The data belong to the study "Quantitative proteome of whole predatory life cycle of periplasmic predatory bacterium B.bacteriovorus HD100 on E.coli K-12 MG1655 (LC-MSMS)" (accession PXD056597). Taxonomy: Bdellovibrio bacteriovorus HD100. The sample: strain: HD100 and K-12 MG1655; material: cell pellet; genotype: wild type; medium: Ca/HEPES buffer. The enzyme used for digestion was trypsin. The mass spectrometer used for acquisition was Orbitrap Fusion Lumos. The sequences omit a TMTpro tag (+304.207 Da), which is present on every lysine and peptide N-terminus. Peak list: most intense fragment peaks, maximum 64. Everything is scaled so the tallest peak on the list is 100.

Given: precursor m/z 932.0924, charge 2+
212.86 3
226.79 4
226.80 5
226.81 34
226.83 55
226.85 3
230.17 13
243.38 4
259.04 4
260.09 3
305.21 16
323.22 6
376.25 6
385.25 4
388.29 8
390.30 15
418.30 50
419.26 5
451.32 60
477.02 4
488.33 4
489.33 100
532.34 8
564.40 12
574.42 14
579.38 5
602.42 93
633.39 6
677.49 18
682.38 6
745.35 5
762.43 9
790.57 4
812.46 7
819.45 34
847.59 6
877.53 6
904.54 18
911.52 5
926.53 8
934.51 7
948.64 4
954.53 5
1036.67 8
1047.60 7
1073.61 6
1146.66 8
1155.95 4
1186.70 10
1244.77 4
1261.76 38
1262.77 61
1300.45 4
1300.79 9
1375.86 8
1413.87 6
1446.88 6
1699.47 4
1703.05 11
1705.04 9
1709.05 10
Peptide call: LAIPESTGLLIK (99%)
Elemental formula: C74[13C]14H153N15[15N]4O23 | Calculated monoisotopic mass: 1862.1738 Da | Precursor error: -1.9 ppm | Matched intensity: 50% | Species: Bdellovibrio bacteriovorus | Order not fixed by the main ion series: P4-S6
Matched peaks: b_2 = 489.33 | b_3 = 602.42 | y_1 = 451.32 | b_1 = 418.30 | y_9 = 1261.76 | y_3 = 677.49 | whole tag = 305.21 | a_1 = 390.30 | a_3 = 574.42 | y_2 = 564.40 | b_9 = 1186.70 | b_8 = 1073.61 | y_5 = 847.59 | y_4 = 790.57 | y_6 = 948.64 | int. TGLL = 385.25